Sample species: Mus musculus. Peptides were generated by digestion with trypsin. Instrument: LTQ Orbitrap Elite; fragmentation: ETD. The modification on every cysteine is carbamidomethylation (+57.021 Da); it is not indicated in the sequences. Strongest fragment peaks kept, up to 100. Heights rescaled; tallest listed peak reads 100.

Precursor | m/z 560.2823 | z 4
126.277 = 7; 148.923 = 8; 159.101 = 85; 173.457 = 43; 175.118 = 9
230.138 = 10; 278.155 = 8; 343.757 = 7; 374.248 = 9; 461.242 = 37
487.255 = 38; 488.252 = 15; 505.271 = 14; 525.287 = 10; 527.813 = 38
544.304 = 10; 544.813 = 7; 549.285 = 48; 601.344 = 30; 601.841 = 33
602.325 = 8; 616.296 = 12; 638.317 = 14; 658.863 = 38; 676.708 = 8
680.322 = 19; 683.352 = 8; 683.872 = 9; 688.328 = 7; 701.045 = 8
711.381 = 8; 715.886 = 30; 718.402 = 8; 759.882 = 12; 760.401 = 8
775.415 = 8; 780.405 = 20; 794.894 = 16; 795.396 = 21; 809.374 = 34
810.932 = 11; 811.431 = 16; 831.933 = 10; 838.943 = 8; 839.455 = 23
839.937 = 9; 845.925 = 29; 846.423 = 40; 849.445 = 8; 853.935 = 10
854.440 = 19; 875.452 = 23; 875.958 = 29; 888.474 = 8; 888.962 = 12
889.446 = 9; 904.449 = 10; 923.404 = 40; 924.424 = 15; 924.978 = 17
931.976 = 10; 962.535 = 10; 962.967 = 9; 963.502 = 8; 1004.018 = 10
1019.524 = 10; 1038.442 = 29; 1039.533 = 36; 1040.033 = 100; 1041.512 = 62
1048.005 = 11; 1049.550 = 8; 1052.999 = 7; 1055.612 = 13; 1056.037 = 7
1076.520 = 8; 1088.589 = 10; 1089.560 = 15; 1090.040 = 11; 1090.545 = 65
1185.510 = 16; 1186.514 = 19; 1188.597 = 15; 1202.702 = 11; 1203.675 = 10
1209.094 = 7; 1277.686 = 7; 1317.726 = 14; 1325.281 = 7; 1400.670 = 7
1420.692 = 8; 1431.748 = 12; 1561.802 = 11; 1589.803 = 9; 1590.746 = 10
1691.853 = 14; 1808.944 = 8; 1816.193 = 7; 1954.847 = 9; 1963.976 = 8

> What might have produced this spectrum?
IM[Oxidation]DRMENDFLPSLELSRR
Confidence: 0.99

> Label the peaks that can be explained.
159.101  z1
175.118  y1
278.155  c2
527.813  z9++
549.285  c4
601.344  z10++
601.841  z10++ isotope
658.863  z11++
680.322  c5
715.886  z12++
780.405  z13++
809.374  c6
845.925  z14++
846.423  z14++ isotope
923.404  c7
962.967  c16++
1038.442  c8
1185.510  c9
1186.514  c9 isotope
1202.702  z10+H
1317.726  z11+H
1691.853  z14+H

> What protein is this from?
Inositol polyphosphate 5-phosphatase OCRL (Ocrl, Q6NVF0), residues 552 to 569.